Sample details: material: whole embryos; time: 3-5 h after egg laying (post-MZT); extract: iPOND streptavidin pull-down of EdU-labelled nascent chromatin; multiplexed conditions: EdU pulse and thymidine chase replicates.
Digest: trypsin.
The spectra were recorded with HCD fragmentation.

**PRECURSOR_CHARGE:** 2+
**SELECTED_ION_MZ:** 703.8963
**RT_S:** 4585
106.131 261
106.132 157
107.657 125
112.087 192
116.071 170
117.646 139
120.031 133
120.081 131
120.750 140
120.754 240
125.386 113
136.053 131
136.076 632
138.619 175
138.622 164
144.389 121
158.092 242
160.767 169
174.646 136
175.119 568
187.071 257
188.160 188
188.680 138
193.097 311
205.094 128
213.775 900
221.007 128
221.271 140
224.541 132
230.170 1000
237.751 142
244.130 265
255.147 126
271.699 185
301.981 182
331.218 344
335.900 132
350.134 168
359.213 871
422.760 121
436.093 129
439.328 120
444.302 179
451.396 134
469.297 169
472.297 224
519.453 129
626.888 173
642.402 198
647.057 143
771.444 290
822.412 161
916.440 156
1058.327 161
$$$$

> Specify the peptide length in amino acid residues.
Peptide length = 11 residues.

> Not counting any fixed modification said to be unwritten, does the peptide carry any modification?
Yes, it carries a TMT 6/10/11-plex tag on the N-terminus.

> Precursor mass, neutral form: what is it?
Mass (neutral) 1405.778 Da, computed as (m/z − 1.00728) × 2.

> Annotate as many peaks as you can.
tag ion at 230.170 | b1 at 359.213 | immonium Y at 136.076 | y1 at 175.119 | a1 at 331.218 | b5 at 771.444 | y1-NH3 at 158.092 | b2 at 472.297 | b4 at 642.402 | immonium R-NH3 at 112.087 | a2 at 444.302 | internal-GEY at 350.134 | y8 at 822.412

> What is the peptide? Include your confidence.
(+229.16)-EILGEYGAIGR (99%)